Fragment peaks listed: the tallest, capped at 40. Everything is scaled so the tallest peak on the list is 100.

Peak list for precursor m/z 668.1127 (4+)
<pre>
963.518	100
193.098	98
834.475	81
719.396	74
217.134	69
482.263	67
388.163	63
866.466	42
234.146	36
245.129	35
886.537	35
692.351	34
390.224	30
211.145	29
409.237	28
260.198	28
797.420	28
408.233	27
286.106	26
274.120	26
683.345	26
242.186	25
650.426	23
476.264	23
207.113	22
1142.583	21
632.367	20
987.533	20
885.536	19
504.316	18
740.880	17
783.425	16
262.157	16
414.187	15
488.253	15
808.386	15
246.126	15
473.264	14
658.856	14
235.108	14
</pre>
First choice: LKEWIDKNDPGSPLIPFSGVLESK 0.90
Modified residues: none; Calculated mass: 2668.4112 Da; Mass error: +3.9 ppm; Matched intensity: 38%; Bonds covered: 10 of 23
Fragment assignments:
<pre>
963.518	100 (y9)
193.098	98 (?)
834.475	81 (?)
719.396	74 (y7)
217.134	69 (?)
482.263	67 (y9(2+))
388.163	63 (?)
866.466	42 (y8)
234.146	36 (y2)
245.129	35 (?)
886.537	35 (?)
692.351	34 (b12(2+))
390.224	30 (?)
211.145	29 (?)
409.237	28 (?)
260.198	28 (?)
797.420	28 (b14(2+))
408.233	27 (?)
286.106	26 (?)
274.120	26 (?)
683.345	26 (b12-18(2+))
242.186	25 (b2)
650.426	23 (?)
476.264	23 (?)
207.113	22 (?)
1142.583	21 (b9)
632.367	20 (y6)
987.533	20 (?)
885.536	19 (?)
504.316	18 (?)
740.880	17 (b13(2+))
783.425	16 (?)
262.157	16 (?)
414.187	15 (?)
488.253	15 (PFSGV internal)
808.386	15 (?)
246.126	15 (?)
473.264	14 (?)
658.856	14 (?)
235.108	14 (?)
</pre>

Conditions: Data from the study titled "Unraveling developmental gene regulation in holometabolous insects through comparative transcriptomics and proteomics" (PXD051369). Sample source (organism): Bombyx mori. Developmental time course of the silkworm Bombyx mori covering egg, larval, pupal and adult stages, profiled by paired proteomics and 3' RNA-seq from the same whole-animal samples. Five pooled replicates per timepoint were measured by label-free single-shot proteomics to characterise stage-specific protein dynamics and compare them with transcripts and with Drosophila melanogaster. The proteins underwent trypsin digestion. The mass spectrometer used was Orbitrap Exploris 480, with HCD as the fragmentation method.